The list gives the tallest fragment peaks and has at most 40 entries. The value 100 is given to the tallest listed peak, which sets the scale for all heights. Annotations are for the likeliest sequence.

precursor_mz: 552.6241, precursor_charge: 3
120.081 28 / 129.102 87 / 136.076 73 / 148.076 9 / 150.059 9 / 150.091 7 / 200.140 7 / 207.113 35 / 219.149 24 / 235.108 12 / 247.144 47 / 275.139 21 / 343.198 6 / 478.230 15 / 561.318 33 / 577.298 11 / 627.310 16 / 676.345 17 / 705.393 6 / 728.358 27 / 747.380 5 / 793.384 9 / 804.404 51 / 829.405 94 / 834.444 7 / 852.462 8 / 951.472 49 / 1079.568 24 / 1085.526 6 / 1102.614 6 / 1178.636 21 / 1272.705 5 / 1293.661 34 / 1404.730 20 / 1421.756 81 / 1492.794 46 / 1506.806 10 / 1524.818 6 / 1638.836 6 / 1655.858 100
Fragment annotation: 120.08 imm F, 136.08 imm Y, 150.06 y(1), 200.14 internal AK, 207.11 a(2), 235.11 b(2), 343.20 internal KDV, 478.23 b(4), 561.32 y(5), 577.30 b(5), 676.35 y(6), 705.39 b(6), 747.38 y(7), 804.40 y(8), 834.44 b(7)-H2O, 852.46 b(7), 951.47 y(9), 1079.57 y(10), 1178.64 y(11), 1293.66 y(12), 1404.73 y(13)-NH3, 1421.76 y(13), 1492.79 y(14), 1506.81 b(14), 1655.86 p
Peptide candidates: {"YAKDVKFGADARALM": "99%"}
Elemental formula: C74H118N20O21S
Error: +0.2 ppm
Share of listed intensity explained: 66%
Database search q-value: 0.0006
Protein match: 60 kDa heat shock protein, mitochondrial (HSPD1, P10809)
Residues: 26-40
Order not fixed by the main ion series: A11-L14

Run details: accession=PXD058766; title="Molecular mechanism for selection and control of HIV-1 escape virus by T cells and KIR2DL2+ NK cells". The study covers Homo sapiens and Human immunodeficiency virus 1. The sample: strain: CD4.221-C*12:02; material: B lymphoblastoid cells; treatment: HIV-1 NL4-3 PolV472A infection; genotype: virus Pol V472A mutant; time: 3 days post infection; extract: HLA class I peptides (W6/32 immunoprecipitation); fraction: even fraction pool. Sample preparation did not include digestion with a protease. Recorded on Q Exactive HF.